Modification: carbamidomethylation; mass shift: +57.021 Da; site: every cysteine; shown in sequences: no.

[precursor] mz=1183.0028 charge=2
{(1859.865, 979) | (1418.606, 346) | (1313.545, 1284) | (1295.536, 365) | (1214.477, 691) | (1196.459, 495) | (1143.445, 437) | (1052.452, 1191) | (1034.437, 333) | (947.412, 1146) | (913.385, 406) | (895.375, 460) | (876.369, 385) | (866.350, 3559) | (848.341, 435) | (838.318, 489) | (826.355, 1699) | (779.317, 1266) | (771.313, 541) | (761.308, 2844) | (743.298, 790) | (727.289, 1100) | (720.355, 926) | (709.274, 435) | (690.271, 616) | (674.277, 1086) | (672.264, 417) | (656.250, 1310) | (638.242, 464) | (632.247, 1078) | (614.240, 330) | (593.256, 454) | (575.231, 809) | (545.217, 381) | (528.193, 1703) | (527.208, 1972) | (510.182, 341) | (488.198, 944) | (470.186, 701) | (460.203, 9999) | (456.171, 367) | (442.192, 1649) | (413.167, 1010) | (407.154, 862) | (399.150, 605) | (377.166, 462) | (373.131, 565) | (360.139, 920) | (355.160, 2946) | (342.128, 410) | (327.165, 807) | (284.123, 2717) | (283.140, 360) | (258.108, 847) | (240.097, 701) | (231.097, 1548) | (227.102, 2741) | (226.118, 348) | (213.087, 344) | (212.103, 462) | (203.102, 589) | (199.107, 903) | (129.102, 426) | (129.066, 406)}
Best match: TEEQPGEEDQAVSVSFGDPEGAS [fairly confident, 90%]
Theoretical neutral mass: 2363.9877 Da
Share of listed intensity explained: 75%
Residues the ladder does not order: T1-E2, P5-E7, E8-Q10, S13-V14, P19-S23
Annotation: int GA at 129.066, int PE-CO at 199.107, a2 at 203.102, b2-H2O at 213.087, int QP at 226.118, int PE at 227.102, b2 at 231.097, int EQ-H2O at 240.097, int EQ at 258.108, int QPG at 283.140, int PGE at 284.123, b3-H2O at 342.128, int EQP at 355.160, b3 at 360.139, int GDPE at 399.150, int SFGD at 407.154, int PGEE at 413.167, y5-H2O at 442.192, y5 at 460.203, b4-H2O at 470.186, b4 at 488.198, int PGEED at 528.193, y6 at 575.231, y7-H2O at 614.240, y7 at 632.247, int PGEEDQ at 656.250, y8-H2O at 761.308, b7 at 771.313, y8 at 779.317, y9-H2O at 848.341, y9 at 866.350, y10-H2O at 947.412, y11-H2O at 1034.437, y11 at 1052.452, b10 at 1143.445, b11-H2O at 1196.459, b11 at 1214.477, b12-H2O at 1295.536, b12 at 1313.545

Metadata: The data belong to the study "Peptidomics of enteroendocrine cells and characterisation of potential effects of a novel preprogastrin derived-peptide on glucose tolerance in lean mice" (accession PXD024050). The biological material was derived from Mus musculus. No protease was used to prepare these peptides. What were the spectra measured on? Q Exactive.